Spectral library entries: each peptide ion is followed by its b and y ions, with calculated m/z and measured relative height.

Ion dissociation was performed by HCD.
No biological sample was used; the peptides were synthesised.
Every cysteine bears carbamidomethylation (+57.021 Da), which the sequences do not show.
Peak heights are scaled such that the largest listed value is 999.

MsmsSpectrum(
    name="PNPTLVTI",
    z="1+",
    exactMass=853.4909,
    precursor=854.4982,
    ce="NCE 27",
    data={723.404: (450, "b7"), 643.403: (629, "y6"), 622.356: (999, "b6"), 523.287: (719, "b5"), 410.203: (350, "b4"), 212.103: (350, "b2")}
)

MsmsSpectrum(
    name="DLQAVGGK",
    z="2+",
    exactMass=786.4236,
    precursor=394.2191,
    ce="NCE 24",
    data={559.320: (999, "y6"), 431.261: (829, "y5"), 428.214: (70, "b4"), 360.224: (270, "y4"), 357.177: (120, "b3"), 336.706: (60, "y7^2"), 280.164: (80, "y6^2"), 261.156: (460, "y3"), 229.118: (370, "b2"), 204.134: (70, "y2"), 180.616: (10, "y4^2"), 147.113: (50, "y1")}
)

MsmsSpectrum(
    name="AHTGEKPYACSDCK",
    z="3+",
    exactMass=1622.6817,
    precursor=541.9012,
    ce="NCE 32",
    data={1128.481: (20, "y9"), 1000.386: (609, "y8"), 955.463: (20, "b9"), 903.333: (160, "y7"), 884.426: (20, "b8"), 776.830: (10, "y13^2"), 740.270: (310, "y6"), 739.295: (20, "b13^2"), 708.300: (769, "y12^2"), 669.233: (190, "y5"), 659.280: (120, "b12^2"), 657.776: (170, "y11^2"), 629.266: (20, "y10^2"), 601.767: (10, "b11^2"), 564.744: (100, "y9^2"), 509.202: (120, "y4"), 500.697: (190, "y8^2"), 496.215: (70, "b5"), 442.717: (30, "b8^2"), 422.170: (30, "y3"), 367.172: (20, "b4"), 361.185: (30, "b7^2"), 310.151: (130, "b3"), 307.143: (739, "y2"), 209.103: (999, "b2"), 147.113: (140, "y1")}
)

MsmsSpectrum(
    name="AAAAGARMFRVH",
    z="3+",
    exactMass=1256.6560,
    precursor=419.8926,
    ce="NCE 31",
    data={689.355: (20, "y5"), 593.817: (340, "y11^2"), 558.298: (999, "y10^2"), 522.780: (360, "y9^2"), 487.261: (160, "y8^2"), 255.145: (20, "y2"), 214.119: (50, "b3"), 156.077: (80, "y1"), 143.081: (240, "b2")}
)

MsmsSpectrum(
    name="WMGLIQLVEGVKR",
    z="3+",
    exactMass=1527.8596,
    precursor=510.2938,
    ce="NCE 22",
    data={928.557: (10, "y8"), 800.499: (20, "y7"), 687.415: (40, "y6"), 671.897: (250, "y12^2"), 606.377: (999, "y11^2"), 588.346: (60, "y5"), 577.866: (50, "y10^2"), 521.324: (90, "y9^2"), 488.233: (10, "b4"), 464.782: (30, "y8^2"), 459.304: (30, "y4"), 375.149: (20, "b3"), 318.127: (120, "b2")}
)